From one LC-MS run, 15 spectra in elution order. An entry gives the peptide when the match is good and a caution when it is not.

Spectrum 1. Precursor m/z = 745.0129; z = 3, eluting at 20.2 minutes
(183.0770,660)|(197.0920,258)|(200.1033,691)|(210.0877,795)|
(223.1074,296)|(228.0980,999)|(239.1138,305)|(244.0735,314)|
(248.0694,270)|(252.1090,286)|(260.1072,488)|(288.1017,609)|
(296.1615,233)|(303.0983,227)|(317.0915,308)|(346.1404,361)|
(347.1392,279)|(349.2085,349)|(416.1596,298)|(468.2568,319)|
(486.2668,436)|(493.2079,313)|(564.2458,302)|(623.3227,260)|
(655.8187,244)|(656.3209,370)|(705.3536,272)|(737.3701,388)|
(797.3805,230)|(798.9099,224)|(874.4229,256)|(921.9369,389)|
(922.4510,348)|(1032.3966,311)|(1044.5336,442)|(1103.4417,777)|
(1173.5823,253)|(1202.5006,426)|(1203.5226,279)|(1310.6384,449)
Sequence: [Delta:H(2)C(2)]-NSYSC[Carbamidomethyl]SVVHEGLHNHHTTK
Match probability: 0.85
Other contenders: another sequence or form, 0.15
PTMs: an acetaldehyde adduct on the N-terminus and carbamidomethylation on C5
Matched intensity: 53%
Ion assignments: 228.10 b(2), 210.09 b(2)-H2O, 200.10 a(2), 1310.64 y(11), 1044.53 y(9), 486.27 y(4), 921.94 y(16)++, 737.37 y(6), 656.32 y(11)++ 13C, 349.21 y(3), 468.26 y(4)-H2O, 239.11 internal-HT, 252.11 internal-HN, 347.14 internal-C[Carbamidomethyl]SV, 705.35 y(12)++, 248.07 internal-SC[Carbamidomethyl], 623.32 y(5), 874.42 y(7), 1173.58 y(10), 655.82 y(11)++

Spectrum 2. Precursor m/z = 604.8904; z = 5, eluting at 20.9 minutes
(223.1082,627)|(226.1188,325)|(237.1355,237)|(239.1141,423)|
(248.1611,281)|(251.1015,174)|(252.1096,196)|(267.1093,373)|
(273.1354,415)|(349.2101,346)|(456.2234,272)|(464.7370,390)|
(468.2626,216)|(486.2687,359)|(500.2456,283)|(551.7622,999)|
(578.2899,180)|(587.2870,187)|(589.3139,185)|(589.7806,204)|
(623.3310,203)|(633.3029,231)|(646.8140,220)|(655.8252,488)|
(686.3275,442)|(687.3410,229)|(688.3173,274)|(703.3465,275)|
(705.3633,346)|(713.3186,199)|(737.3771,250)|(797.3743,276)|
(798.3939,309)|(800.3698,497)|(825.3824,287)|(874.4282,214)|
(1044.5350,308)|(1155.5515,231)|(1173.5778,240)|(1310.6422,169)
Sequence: KNWVERN[Deamidated]SYSC[Carbamidomethyl]SVVHEGLHNHHTTK
Match probability: 0.75
Other contenders: KN[Deamidated]WVERNSYSC[Carbamidomethyl]SVVHEGLHNHHTTK, 0.15
Ion assignments, taking the likeliest candidate: 223.11 internal-SY-CO, 655.83 y(11)++, 239.11 internal-HT, 464.74 b(7)++, 267.11 internal-HE, 486.27 y(4), 349.21 y(3), 705.36 y(12)++, 226.12 b(2)-NH3, 1044.54 y(9), 500.25 internal-VERN[Deamidated], 248.16 y(2), 797.37 b(13)-H2O++, 456.22 b(7)-NH3++, 737.38 y(6), 1173.58 y(10), 237.14 internal-VH, 633.30 b(10)++, 1155.55 y(10)-H2O, 646.81 y(11)-H2O++, 468.26 y(4)-H2O, 874.43 y(7), 589.78 b(9)++, 623.33 y(5), 713.32 b(11)++, 252.11 internal-HN, 587.29 y(10)++, 578.29 y(10)-H2O++, 251.10 internal-SY, 1310.64 y(11)

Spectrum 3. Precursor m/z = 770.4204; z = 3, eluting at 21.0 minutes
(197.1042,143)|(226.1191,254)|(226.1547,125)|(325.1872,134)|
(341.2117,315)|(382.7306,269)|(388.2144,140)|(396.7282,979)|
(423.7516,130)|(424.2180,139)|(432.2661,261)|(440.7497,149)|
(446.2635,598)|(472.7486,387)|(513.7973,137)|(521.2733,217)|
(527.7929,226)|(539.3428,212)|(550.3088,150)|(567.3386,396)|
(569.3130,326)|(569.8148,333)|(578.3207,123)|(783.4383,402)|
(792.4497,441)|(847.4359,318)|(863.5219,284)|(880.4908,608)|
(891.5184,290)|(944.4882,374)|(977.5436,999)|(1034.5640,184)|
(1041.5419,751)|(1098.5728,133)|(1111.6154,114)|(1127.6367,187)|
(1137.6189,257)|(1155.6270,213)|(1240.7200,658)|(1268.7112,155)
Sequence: GRPK[Carbamidomethyl]APQVYTIPPPKEQM[Oxidation]AK
Match probability: 0.30
Other contenders: [Carbamidomethyl]-GRPKAPQVYTIPPPKEQM[Oxidation]AK, 0.05; another sequence or form, 0.65
Ion assignments, taking the likeliest candidate: 977.54 y(9)-CH4SO, 396.73 b(7)++, 1041.54 y(9), 1240.72 a(11), 880.49 y(8)-CH4SO, 446.26 b(8)++, 792.45 b(7), 783.44 y(7)-CH4SO, 567.34 b(5), 472.75 y(8)++, 944.49 y(8), 569.81 b(10)-H2O++ 13C, 569.31 b(10)-H2O++, 847.44 y(7), 891.52 b(8), 863.52 a(8), 1137.62 b(10)-H2O, 226.12 internal-PQ, 527.79 b(9)++, 521.27 y(9)++, 1155.63 b(10), 539.34 a(5), 1127.64 a(10), 1268.71 b(11), 550.31 b(5)-NH3, 440.75 y(8)-CH4SO++, 197.10 b(2)-NH3, 388.21 b(7)-NH3++, 424.22 y(7)++, 325.19 internal-PQV, 226.15 internal-PK, 578.32 b(10)++

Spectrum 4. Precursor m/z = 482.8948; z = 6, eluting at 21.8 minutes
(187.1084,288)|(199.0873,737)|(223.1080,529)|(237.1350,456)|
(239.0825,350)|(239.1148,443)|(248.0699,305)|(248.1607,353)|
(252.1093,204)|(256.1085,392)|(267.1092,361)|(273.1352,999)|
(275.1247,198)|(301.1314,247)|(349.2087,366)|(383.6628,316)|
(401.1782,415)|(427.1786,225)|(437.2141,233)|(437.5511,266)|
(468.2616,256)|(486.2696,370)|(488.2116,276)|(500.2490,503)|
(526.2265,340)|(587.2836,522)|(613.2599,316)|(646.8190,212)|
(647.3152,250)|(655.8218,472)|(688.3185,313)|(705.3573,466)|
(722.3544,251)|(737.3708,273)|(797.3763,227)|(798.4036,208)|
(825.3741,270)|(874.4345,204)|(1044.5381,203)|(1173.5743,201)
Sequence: NWVERN[Deamidated]SYSC[Carbamidomethyl]SVVHEGLHNHHTTK
Match probability: 0.50
Other contenders: NWVER[Deamidated]NSYSC[Carbamidomethyl]SVVHEGLHNHHTTK, 0.10; NWVERNSYSC[Carbamidomethyl]SVVHEGLHNHHTTK selected as M+1, 0.10; N[Deamidated]WVERNSYSC[Carbamidomethyl]SVVHEGLHNHHTTK, 0.10; another sequence or form, 0.20
Ion assignments, taking the likeliest candidate: 273.14 a(2), 500.25 internal-VERN[Deamidated], 655.82 y(11)++, 705.36 y(12)++, 237.14 internal-VH, 239.11 internal-HT, 401.18 internal-ERN[Deamidated], 486.27 y(4), 349.21 y(3), 267.11 internal-HE, 248.16 y(2), 526.23 internal-HNHH, 248.07 internal-SC[Carbamidomethyl], 187.11 internal-SV, 488.21 internal-ERN[Deamidated]S, 737.37 y(6), 437.55 y(11)+++, 468.26 y(4)-H2O, 647.32 y(11)-NH3++, 301.13 b(2), 437.21 internal-HEGL, 646.82 y(11)-H2O++, 798.40 y(14)++, 252.11 internal-HN, 874.43 y(7), 1044.54 y(9), 1173.57 y(10), 275.12 internal-HH

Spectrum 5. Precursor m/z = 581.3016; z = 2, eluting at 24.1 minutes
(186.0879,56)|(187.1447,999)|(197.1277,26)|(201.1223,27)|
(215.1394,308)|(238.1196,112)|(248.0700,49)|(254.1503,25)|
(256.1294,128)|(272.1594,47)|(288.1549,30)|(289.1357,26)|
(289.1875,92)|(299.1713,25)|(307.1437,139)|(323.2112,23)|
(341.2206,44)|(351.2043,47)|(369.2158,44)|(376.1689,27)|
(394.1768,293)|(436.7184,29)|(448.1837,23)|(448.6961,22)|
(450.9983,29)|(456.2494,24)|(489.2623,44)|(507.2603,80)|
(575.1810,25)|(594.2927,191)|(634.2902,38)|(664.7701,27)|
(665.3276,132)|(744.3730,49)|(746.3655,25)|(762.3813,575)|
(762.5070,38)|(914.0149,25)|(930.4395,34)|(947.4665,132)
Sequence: TIGQPASISC[Carbamidomethyl]K
Match probability: 0.99
Other contenders: none
PTMs: carbamidomethylation on C10
Matched intensity: 88%
Ion assignments: 187.14 a(2), 762.38 y(7), 215.14 b(2), 394.18 y(3), 594.29 y(5), 307.14 y(2), 665.33 y(6), 947.47 y(9), 256.13 internal-PAS, 238.12 internal-PAS-H2O, 507.26 y(4), 186.09 internal-GQ, 248.07 internal-SC[Carbamidomethyl], 744.37 y(7)-H2O, 272.16 b(3), 369.22 internal-PASI, 930.44 y(9)-NH3, 288.15 internal-SIS, 436.72 y(8)-H2O++, 201.12 internal-SI, 376.17 y(3)-H2O, 197.13 b(2)-H2O, 289.14 y(5)-NH3++, 299.17 internal-IGQ, 254.15 b(3)-H2O, 456.25 internal-PASIS, 448.18 internal-SISC[Carbamidomethyl]

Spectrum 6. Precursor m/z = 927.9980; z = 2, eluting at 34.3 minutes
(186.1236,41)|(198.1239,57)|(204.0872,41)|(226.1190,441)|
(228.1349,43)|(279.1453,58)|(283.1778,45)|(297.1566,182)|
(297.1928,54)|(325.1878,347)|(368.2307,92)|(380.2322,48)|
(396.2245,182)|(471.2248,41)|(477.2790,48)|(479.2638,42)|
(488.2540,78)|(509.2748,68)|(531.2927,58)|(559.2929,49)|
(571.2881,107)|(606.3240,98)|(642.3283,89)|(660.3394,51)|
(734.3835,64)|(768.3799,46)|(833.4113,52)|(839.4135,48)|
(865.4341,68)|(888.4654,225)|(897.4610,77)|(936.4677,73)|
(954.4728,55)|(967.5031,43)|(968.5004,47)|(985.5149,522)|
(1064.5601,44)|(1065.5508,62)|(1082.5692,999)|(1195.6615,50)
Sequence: APQVYTIPPPKEQM[Carbamidomethyl]AK
Match probability: 0.35
Other contenders: APQVYTIPPPK[Carbamidomethyl]EQMAK, 0.25; APQVYTIPPPKE[Carbamidomethyl]QMAK, 0.05; APQVYTIPPPKEQMAK[Carbamidomethyl], 0.05; another sequence or form, 0.30
Ion assignments, taking the likeliest candidate: 1082.57 y(9), 985.51 y(8), 226.12 internal-PQ, 325.19 internal-PQV, 888.47 y(7), 297.16 b(3), 396.22 b(4), 368.23 a(4), 642.33 b(6)-H2O, 488.25 internal-PQVY, 1065.55 y(9)-NH3, 279.15 b(3)-H2O, 531.29 a(5), 198.12 internal-PQ-CO, 660.34 b(6), 1195.66 y(10), 559.29 b(5), 968.50 y(8)-NH3, 967.50 y(8)-H2O, 228.13 internal-QV

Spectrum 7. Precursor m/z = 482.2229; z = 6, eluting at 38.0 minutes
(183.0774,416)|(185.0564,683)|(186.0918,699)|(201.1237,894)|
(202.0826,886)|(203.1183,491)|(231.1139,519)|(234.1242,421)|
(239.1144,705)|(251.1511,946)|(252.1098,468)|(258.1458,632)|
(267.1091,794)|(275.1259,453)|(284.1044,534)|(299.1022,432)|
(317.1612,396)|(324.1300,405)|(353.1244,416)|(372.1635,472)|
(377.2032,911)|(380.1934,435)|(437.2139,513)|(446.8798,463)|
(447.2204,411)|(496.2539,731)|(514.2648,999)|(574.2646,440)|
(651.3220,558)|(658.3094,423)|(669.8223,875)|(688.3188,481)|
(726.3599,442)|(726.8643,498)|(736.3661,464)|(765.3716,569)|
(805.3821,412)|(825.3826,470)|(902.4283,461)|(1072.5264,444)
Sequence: SN[Ammonia-loss]WEAGNTFTC[Carbamidomethyl]SVLHEGLHNHHTEK
Match probability: 0.20
Other contenders: SNWEAGN[Ammonia-loss]TFTC[Carbamidomethyl]SVLHEGLHNHHTEK, 0.15; another sequence or form, 0.65
Ion assignments, taking the likeliest candidate: 514.26 y(4), 377.20 y(3), 669.82 y(11)++, 496.25 y(4)-H2O, 185.06 b(2), 258.15 y(2)-H2O, 765.37 y(6), 651.32 y(5), 437.21 internal-LHEG, 726.86 y(12)++ 13C, 446.88 y(11)+++, 902.43 y(7), 1072.53 y(9), 726.36 y(12)++, 380.19 internal-LHE, 353.12 b(3)-H2O, 324.13 internal-HEG, 317.16 y(5)-H2O++

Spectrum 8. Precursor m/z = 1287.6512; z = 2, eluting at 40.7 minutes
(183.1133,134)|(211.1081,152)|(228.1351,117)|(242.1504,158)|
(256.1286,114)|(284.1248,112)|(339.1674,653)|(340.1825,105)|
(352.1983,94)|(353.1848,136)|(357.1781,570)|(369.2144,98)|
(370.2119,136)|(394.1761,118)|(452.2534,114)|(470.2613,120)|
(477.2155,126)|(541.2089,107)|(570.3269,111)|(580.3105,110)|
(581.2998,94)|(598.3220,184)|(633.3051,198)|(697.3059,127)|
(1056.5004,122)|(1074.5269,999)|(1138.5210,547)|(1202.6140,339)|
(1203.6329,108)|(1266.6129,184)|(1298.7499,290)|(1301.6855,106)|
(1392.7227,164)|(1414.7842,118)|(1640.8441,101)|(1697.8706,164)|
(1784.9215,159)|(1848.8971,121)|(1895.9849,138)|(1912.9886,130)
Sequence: EVQLQQSGPELVKPGASVK[Carboxymethyl]M[Oxidation]SC[Carbamidomethyl]K
Match probability: 0.35
Other contenders: another sequence or form, 0.65
Ion assignments: 1074.53 y(10)-CH4SO, 339.17 b(3)-H2O, 357.18 b(3), 1138.52 y(10), 1202.61 y(11)-CH4SO, 598.32 b(5), 1266.61 y(11), 1784.92 y(17)-CH4SO, 211.11 b(2)-H2O, 1912.99 y(18)-CH4SO, 477.22 y(4)-CH4SO, 1848.90 y(17), 470.26 b(4), 394.18 y(3), 452.25 b(4)-H2O, 284.12 internal-GPE, 570.33 a(5), 580.31 b(5)-H2O, 541.21 y(4), 1301.69 y(12)-CH4SO, 581.30 b(5)-NH3

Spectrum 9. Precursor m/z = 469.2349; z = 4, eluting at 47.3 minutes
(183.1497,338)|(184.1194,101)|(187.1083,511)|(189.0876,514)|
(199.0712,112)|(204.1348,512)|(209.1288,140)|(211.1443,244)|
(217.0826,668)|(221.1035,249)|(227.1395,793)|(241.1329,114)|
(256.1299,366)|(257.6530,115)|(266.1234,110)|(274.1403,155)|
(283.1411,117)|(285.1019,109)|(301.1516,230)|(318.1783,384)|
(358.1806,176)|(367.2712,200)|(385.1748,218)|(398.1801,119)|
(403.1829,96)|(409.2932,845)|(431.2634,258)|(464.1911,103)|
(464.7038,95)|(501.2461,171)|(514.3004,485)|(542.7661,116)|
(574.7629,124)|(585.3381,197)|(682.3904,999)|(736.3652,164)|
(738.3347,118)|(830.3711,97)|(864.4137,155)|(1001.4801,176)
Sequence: SVSELPIM[Oxidation]HQDW[Trp->Kynurenin]LNGK
Match probability: 0.85
Other contenders: another sequence or form, 0.15
PTMs: oxidation on M8 and oxidation to kynurenine on W12
Matched intensity: 34%
Ion assignments: 204.13 y(2), 187.11 b(2), 318.18 y(3), 256.13 b(3)-H2O, 431.26 y(4), 301.15 y(3)-NH3, 385.17 b(4)-H2O, 1001.48 y(8), 358.18 internal-PIM[Oxidation], 501.25 y(8)++, 736.37 y(6), 274.14 b(3), 574.76 y(9)++, 542.77 y(9)-CH4SO++, 403.18 b(4)

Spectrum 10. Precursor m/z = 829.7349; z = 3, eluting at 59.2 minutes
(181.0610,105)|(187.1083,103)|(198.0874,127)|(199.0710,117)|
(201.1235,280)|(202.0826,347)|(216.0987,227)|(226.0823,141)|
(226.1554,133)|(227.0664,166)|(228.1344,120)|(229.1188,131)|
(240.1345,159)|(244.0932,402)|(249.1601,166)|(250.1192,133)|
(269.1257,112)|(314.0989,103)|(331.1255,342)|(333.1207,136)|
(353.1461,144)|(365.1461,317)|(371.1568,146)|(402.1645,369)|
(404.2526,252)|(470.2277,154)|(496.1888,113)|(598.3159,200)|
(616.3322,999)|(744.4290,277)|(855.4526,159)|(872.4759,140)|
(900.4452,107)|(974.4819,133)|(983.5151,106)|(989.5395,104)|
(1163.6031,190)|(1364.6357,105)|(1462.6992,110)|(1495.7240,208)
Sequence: ASQDISNYLNW[Dioxidation]YQQKPDGTVK
Match probability: 0.40
Other contenders: another sequence or form, 0.60
Ion assignments: 616.33 y(6), 402.16 b(4), 331.13 internal-SQD, 365.15 internal-SNY, 744.43 y(7), 404.25 y(4), 1495.72 y(12), 598.32 y(6)-H2O, 1163.60 y(10), 855.45 y(8)-NH3, 470.23 internal-PDGTV, 371.16 internal-PDGT, 496.19 internal-NW[Dioxidation]Y, 269.13 b(3)-H2O, 983.52 y(9)-NH3

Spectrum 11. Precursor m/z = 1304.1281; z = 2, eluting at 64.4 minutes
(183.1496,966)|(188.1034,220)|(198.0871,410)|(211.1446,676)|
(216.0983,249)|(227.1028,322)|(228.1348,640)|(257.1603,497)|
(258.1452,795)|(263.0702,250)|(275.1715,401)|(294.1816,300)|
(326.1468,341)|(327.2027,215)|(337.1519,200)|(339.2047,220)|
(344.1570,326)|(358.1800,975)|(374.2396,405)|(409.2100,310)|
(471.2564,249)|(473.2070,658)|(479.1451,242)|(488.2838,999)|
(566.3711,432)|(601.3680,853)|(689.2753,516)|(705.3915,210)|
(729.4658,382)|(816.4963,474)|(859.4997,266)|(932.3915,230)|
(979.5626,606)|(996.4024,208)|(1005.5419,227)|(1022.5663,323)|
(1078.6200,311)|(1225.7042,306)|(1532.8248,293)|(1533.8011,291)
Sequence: none found

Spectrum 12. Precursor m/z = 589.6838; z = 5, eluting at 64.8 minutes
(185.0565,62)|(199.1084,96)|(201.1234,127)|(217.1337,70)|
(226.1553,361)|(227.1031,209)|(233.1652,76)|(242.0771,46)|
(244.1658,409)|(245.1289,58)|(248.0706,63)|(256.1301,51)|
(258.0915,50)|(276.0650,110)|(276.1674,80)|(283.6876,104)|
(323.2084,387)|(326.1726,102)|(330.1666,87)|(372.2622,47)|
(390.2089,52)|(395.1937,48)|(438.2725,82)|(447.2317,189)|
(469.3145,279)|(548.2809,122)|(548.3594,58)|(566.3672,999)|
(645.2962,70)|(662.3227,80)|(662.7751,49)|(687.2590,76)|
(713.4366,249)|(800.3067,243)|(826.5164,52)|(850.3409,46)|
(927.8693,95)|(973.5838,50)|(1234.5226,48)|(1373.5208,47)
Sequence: no peptide assigned

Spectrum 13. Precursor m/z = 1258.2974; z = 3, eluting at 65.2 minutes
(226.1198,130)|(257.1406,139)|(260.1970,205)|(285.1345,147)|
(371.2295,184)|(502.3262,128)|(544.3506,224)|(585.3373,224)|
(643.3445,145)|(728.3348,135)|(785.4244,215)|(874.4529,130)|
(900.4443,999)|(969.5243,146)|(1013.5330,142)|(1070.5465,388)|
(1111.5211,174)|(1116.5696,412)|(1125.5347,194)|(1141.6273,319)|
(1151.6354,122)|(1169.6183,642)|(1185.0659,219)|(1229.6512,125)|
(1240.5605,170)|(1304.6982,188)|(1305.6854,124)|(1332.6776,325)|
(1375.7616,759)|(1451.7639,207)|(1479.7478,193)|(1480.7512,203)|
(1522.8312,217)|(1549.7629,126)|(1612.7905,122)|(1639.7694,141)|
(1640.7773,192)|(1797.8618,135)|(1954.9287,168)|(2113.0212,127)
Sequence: ISRMEAEDLGIYFC[Carbamidomethyl]SQTTHVPWTFGGGTKLEIK selected as M+1
Match probability: 0.60
Other contenders: another sequence or form, 0.40
Ion assignments: 260.20 y(2), 371.23 y(3)-H2O, 1111.52 b(19)-H2O++, 502.33 y(4)

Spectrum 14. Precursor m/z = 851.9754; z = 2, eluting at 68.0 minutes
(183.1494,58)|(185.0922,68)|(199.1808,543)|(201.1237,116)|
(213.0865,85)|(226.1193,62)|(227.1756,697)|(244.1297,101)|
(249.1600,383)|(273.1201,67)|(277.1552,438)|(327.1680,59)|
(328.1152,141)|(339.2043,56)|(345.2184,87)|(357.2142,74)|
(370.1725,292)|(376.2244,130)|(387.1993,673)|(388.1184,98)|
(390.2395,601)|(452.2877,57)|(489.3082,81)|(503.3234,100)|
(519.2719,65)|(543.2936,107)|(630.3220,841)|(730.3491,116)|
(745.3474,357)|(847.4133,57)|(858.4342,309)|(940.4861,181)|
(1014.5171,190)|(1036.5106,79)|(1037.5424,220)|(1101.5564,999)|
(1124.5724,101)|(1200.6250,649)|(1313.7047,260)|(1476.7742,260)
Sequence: LIYLVSK[Formyl]LDSGVPDR
Match probability: 0.90
Other contenders: none
PTMs: formylation on K7
Matched intensity: 85%
Ion assignments: 1101.56 y(10), 630.32 y(6), 227.18 b(2), 387.20 y(3), 1200.63 y(11), 390.24 b(3), 199.18 a(2), 277.16 internal-IY, 249.16 internal-IY-CO, 745.35 y(7), 858.43 y(8), 370.17 y(3)-NH3, 1313.70 y(12), 1476.77 y(13), 1014.52 y(9), 376.22 internal-YLV, 543.29 y(5), 244.13 internal-SK[Formyl], 503.32 b(4), 213.09 internal-PD, 489.31 internal-IYLV, 357.21 internal-SK[Formyl]L, 185.09 internal-PD-CO, 273.12 y(2)-NH3, 226.12 internal-SK[Formyl]-H2O, 339.20 internal-SK[Formyl]L-H2O

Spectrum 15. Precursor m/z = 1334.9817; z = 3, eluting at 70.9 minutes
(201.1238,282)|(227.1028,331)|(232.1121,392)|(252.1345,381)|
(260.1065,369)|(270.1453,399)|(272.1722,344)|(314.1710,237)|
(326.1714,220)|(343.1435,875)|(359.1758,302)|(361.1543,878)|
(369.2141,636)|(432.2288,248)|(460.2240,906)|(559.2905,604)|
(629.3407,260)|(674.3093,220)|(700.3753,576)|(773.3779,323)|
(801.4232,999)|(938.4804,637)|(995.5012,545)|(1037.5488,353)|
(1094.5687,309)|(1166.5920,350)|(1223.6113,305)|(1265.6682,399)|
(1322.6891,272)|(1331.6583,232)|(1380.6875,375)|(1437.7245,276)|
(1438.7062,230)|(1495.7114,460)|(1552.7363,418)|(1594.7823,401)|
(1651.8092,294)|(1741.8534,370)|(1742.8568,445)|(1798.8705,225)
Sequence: VTC[Carbamidomethyl]VVVDISKDDPEVQFSWFVD[Carbamidomethyl]DVEVHTAQTQPR
Match probability: 0.35
Other contenders: VTC[Carbamidomethyl]VVVDISKDDPEVQFSWFVDD[Carbamidomethyl]VEVHTAQTQPR, 0.10; VTC[Carbamidomethyl]VVVDISKDDPEVQFSWFVDDVEVH[Carbamidomethyl]TAQTQPR, 0.10; VTC[Carbamidomethyl]VVVDISKDDPE[Carbamidomethyl]VQFSWFVDDVEVHTAQTQPR, 0.05; another sequence or form, 0.40
Ion assignments, taking the likeliest candidate: 801.42 y(7), 460.22 b(4), 361.15 b(3), 343.14 b(3)-H2O, 938.48 y(8), 559.29 b(5), 700.38 y(6), 1552.74 y(13), 1265.67 y(11), 232.11 internal-C[Carbamidomethyl]V-CO, 1380.69 y(12), 260.11 internal-C[Carbamidomethyl]V, 1037.55 y(9), 1166.59 y(10), 272.17 y(2), 227.10 internal-PE, 359.18 internal-C[Carbamidomethyl]VV, 1651.81 y(14), 201.12 b(2), 629.34 y(5), 432.23 a(4), 314.17 internal-VVD, 1331.66 b(12), 1798.87 y(15), 326.17 internal-PEV

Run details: Proteins were subjected to digestion with trypsin. Fragmentation by HCD; spectra measured on Q Exactive.